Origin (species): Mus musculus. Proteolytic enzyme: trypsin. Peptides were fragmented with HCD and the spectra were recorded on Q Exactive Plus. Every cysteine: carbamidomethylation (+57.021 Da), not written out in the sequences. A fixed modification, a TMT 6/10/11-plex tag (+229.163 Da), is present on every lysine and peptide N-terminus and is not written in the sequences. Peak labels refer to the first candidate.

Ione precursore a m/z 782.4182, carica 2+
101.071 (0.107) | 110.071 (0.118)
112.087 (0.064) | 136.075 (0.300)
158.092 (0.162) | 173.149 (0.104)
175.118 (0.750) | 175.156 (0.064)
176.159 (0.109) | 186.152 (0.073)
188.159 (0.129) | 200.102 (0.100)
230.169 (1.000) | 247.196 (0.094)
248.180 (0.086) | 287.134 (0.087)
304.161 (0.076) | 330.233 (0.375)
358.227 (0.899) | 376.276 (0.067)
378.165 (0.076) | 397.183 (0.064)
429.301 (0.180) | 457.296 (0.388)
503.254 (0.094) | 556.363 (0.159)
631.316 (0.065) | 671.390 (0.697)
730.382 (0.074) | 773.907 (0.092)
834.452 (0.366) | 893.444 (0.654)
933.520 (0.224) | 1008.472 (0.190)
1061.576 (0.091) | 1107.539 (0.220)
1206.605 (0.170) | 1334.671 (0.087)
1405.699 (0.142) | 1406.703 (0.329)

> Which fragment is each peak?
ion	m/z
y1 +R	175.118
y2 +E	304.161
y4 +AQ	503.254
y5 +Q	631.316
y6 +V	730.382
y7 +Y	893.444
y8 +D	1008.472
y9 +V	1107.539
y10 +V	1206.605
b1 +Q	358.227
b2 +V	457.296
b3 +V	556.363
b4 +D	671.390
b5 +Y	834.452
b6 +V	933.520
b7 +Q	1061.576
y1-NH3	158.092
y2-NH3	287.134
a1	330.233
a2	429.301
precursor-NH3++	773.907
internal QA	200.102
internal VDY	378.165
immonium Q	101.071
immonium R-NH3	112.087
immonium Y	136.075
intact tag	230.169

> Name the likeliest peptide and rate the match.
QVVDYVQAQER
Confidence in the match: high

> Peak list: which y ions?
y1, y2, y4, y5, y6, y7, y8, y9 and y10.